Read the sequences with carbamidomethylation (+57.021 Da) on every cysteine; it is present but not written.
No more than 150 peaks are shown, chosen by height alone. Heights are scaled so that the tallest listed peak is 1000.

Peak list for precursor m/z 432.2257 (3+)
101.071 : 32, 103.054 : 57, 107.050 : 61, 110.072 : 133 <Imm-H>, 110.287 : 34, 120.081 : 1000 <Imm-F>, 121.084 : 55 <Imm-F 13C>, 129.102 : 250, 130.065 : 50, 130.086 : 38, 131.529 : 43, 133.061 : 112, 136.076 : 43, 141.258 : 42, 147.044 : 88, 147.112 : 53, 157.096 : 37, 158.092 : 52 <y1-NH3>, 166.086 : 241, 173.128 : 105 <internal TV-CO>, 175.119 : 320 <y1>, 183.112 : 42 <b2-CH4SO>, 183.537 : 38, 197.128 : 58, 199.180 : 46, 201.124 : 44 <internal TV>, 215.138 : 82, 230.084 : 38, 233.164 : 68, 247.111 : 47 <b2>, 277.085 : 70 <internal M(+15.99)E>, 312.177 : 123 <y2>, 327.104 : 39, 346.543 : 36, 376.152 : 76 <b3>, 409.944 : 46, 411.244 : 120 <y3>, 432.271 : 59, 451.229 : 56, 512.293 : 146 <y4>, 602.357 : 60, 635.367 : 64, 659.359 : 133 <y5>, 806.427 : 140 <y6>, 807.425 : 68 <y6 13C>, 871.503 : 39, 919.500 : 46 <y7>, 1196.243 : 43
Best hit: VM(+15.99)ELFFTVHR
Confidence: secure
PTMs: oxidation on M2; Elemental formula: C60H91N15O15S; Theoretical neutral mass: 1293.6540 Da; Precursor mass error: +1.0 ppm; Share of listed intensity explained: 58%; Backbone bonds with an ion: 8 of 9; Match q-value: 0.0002; Protein match: Exportin-4 (XPO4, Q9C0E2); Residues: 274-283; Species: Homo sapiens; Residues the ladder does not order: V1-M2

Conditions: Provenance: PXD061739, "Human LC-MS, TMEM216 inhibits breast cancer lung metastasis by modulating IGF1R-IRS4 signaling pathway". In terms of species, the sample is from Homo sapiens. The sample: strain: 293FT; material: cells; genotype: Flag-TMEM216 expression; treatment: Flag pull-down, bait TMEM216; extract: anti-Flag affinity eluate, SDS-PAGE gel band. Proteolysis: trypsin. MS2 spectra: HCD, acquired on Q Exactive.